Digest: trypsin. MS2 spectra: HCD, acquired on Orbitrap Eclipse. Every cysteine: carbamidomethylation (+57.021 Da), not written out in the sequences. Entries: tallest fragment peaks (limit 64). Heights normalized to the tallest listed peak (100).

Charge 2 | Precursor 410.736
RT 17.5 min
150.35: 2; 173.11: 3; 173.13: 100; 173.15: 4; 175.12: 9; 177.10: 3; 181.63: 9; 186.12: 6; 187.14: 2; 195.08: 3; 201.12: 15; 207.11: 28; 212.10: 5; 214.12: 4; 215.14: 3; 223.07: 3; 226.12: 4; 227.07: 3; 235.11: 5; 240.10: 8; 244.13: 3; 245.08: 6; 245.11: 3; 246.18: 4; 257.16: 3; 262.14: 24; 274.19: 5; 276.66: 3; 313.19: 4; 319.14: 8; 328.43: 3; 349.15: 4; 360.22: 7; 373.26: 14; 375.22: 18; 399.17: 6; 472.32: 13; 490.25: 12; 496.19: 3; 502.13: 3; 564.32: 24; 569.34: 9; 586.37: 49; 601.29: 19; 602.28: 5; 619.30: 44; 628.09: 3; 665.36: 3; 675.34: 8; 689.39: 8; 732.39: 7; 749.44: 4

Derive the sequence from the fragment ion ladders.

The precursor is at m/z 410.736, its charge is 2+, and its neutral mass is 819.457 Da.

y series (read from the C-terminus; start 19.018, water plus a proton):
y1 175.12: +156.10 = R
y2 274.19: +99.07 = V
y3 373.26: +99.07 = V
y4 472.32: +99.06 = V
y5 586.37: +114.05 = N
Between the last y ion and the whole peptide (MH+): 234.09 = a gap that fits A + Y, or F + S, or H + P (order open)

b ions read from the N-terminal end; the starting point is a proton (1.007):
b2 235.11: +234.10 = a gap that fits A + Y, or F + S, or H + P (order open)
b3 349.15: +114.04 = N

Putting the steps together: (234.10 Da)NVVVR. This is not a full sequence.

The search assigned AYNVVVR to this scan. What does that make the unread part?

Gap 234.10 -> AY (234.100)
Total: 819.460 Da calculated, 819.457 Da from the precursor.

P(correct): 99%
Identified fragments:
mz,ion
175.12,y1
207.11,a2
235.11,b2
257.16,y2-NH3
274.19,y2
313.19,internal NVV
349.15,b3
373.26,y3
375.22,y6++
472.32,y4
569.34,y5-NH3
586.37,y5